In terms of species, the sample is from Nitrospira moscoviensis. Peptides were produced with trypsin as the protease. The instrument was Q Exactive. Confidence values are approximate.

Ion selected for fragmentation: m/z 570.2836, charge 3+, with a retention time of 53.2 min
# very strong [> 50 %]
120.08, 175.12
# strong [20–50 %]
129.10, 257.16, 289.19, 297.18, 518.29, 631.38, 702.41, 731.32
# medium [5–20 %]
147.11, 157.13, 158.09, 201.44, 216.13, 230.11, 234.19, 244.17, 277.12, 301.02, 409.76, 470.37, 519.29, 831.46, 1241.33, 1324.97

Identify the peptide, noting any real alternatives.
* SKEADAEFEAITQAAK - 0.99

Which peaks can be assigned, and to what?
[(147.11, "y1"), (289.19, "y3"), (518.29, "y5"), (631.38, "y6"), (702.41, "y7"), (831.46, "y8"), (216.13, "b2"), (731.32, "b7"), (129.10, "y1-H2O"), (230.11, "int. TQ"), (277.12, "int. EF"), (120.08, "Imm-F")]

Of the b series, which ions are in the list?
b2 and b7.

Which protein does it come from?
Pyridoxine 5'-phosphate synthase (pdxJ, A0A0K2GIY9), residues 163 to 178.

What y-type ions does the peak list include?
y1, y3, y5, y6, y7 and y8.

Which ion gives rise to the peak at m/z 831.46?
The peak at m/z 831.46 belongs to y8, i.e. the last 8 residues (EAITQAAK), charge 1+.